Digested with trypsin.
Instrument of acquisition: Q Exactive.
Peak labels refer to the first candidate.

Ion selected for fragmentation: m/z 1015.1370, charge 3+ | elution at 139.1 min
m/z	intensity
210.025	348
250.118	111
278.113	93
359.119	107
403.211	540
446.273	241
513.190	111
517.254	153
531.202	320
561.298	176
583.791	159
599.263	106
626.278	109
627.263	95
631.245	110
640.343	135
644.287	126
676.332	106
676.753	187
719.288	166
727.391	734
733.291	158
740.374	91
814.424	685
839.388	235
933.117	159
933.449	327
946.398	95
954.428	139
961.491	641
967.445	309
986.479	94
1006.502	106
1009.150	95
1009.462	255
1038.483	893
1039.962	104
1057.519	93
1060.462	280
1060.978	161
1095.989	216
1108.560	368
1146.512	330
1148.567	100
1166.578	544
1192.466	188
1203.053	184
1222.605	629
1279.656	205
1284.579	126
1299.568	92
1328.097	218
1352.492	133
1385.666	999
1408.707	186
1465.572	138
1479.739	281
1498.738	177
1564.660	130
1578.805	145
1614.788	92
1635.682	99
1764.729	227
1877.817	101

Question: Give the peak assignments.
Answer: 446.273 -> y4, 561.298 -> y5, 583.791 -> y10 2+, 640.343 -> y11 2+, 676.332 -> y6, 676.753 -> b11 2+, 719.288 -> b6, 733.291 -> b12 2+, 740.374 -> y13 2+, 839.388 -> y7, 933.117 -> y24 3+, 933.449 -> y24 3+ isotope, 946.398 -> b8, 967.445 -> y8, 1009.462 -> precursor-NH3 3+, 1038.483 -> y9, 1148.567 -> y10-H2O, 1166.578 -> y10, 1192.466 -> b10, 1279.656 -> y11, 1299.568 -> b22 2+, 1352.492 -> b11, 1408.707 -> y12, 1465.572 -> b12, 1479.739 -> y13, 1564.660 -> b13, 1578.805 -> y14, 1635.682 -> b14, 1764.729 -> b15, 1877.817 -> b16

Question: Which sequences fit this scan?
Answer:
1. MDNSRDLNMDC[+57.0215]IVAEIKAQYDDIASR	near certain, 99%